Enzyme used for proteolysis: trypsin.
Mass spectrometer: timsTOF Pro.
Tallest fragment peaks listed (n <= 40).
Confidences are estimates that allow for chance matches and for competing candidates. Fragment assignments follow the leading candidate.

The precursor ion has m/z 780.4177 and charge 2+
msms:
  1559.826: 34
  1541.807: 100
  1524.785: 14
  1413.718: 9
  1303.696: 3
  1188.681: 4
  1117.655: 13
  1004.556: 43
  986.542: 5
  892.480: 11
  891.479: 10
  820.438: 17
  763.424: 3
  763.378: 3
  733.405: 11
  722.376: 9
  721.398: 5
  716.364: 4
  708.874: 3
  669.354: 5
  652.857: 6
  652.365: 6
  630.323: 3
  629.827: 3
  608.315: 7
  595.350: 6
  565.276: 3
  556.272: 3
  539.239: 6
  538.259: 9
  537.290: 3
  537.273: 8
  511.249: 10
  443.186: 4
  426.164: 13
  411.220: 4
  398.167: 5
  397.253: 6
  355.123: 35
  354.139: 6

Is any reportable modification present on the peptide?
Negative.

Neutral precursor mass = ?
1558.821 Da, the result of (m/z minus 1.00728) times 2.

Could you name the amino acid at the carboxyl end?
Lysine, symbol K.

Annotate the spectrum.
397.253 → y3
733.405 → y6
820.438 → y7
891.479 → y8
1004.556 → y9
1117.655 → y10
1188.681 → y11
1303.696 → y12
652.365 → y12^2
443.186 → b4
556.272 → b5
669.354 → b6
1413.718 → b13
986.542 → y9-H2O
354.139 → b3-H2O
355.123 → b3-NH3
426.164 → b4-NH3
538.259 → b5-H2O
539.239 → b5-NH3
722.376 → b7-H2O
629.827 → b12-H2O^2
630.323 → b12-NH3^2
1559.826 → precursor
892.480 → y8 13C

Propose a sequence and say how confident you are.
QQDAILASHAQLHK
Assignment confidence: very high, 99%

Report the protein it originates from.
Hyaluronan and proteoglycan link protein 4 (LOC113040087, A0A6P6J8D5, Carassius auratus), residues 235 to 248; number of other genes with the same peptide: 14.

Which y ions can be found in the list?
y3, y6, y7, y8, y9, y10, y11 and y12.

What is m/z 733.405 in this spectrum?
The peak at m/z 733.405 is assigned to y6, which represents the last 6 residues (HAQLHK), charge 1+.

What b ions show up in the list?
b4, b5, b6 and b13.